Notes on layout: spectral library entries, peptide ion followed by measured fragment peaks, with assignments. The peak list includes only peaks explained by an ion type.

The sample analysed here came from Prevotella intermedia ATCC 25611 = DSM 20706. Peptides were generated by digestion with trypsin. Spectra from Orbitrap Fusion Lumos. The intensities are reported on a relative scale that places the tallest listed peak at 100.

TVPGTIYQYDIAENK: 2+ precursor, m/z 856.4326
129.102 26 y1-H2O
173.128 77 a2
201.123 22 b2
238.118 37 int. PGT-H2O
256.129 81 int. PGT
261.156 46 y2
369.213 26 int. PGTI
461.236 43 y4
574.320 27 y5
689.346 31 y6
747.367 22 y13-H2O 2+
756.373 59 y13 2+
852.410 38 y7
980.469 36 y8
1143.531 100 y9
1256.614 22 y10
1414.685 26 y12
1511.737 29 y13
Match probability: 99%